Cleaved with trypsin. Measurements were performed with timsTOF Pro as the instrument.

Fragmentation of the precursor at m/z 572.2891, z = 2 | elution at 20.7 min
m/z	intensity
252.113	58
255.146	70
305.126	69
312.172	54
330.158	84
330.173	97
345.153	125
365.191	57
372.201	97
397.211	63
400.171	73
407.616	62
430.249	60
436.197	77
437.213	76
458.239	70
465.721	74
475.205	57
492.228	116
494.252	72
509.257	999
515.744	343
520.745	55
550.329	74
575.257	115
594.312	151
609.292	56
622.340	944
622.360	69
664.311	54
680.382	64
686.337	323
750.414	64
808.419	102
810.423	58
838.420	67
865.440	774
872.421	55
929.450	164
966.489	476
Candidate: LTGWLHNM[Oxidation]R (confidence 99%)
Elemental formula: C50H78N16O13S
Monoisotopic mass: 1142.5655 Da
Matched intensity: 69%
Bond coverage: 5 of 8
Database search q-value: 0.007
Measured neutral mass: 1142.564 Da
Order taken from the database: L5-H6, N7-R9
Marked peaks: y4-CH4SO at 509.257; y5-CH4SO at 622.340; y7-CH4SO at 865.440; y8-CH4SO at 966.489; y8^2 at 515.744; y5 at 686.337; y7 at 929.450; y6-CH4SO at 808.419; y3-CH4SO at 372.201; y3 at 436.197; b4 at 458.239; y2-NH3 at 305.126; y6 at 872.421